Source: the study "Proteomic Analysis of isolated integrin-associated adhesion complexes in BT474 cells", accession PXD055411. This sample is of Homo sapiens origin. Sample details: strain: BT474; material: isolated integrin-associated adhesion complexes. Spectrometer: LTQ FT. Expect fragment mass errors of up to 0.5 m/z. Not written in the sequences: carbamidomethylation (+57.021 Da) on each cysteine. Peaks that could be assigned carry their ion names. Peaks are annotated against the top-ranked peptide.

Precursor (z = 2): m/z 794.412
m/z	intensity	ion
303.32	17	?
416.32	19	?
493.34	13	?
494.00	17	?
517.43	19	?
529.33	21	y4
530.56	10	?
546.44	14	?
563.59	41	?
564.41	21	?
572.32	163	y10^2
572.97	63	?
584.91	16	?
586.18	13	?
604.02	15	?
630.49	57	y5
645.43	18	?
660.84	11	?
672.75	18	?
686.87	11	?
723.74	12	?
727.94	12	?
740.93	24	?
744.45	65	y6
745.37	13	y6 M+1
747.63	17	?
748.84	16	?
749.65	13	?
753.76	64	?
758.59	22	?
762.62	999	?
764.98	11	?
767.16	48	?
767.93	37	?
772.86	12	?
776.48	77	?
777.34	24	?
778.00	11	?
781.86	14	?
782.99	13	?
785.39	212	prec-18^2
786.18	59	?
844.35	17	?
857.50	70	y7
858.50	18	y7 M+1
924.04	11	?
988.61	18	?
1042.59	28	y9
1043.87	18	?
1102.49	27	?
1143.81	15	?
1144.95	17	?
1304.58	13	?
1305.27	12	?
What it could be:
- (-nh3)-QM(ox)ADTGKLNTLLQR, probability 99%
Molecular formula: C66H114N20O23S; Calculated monoisotopic mass: 1586.8086 Da; Intensity explained: 25%; Backbone bonds with an ion: 6 of 13; Protein: Heterogeneous nuclear ribonucleoprotein U (HNRNPU, Q00839); Protein positions: 545-558; Organism: Homo sapiens; Observed mass: 1586.809 Da; Stretches of unproven order: Q1-D4, G6-K7, L11-R14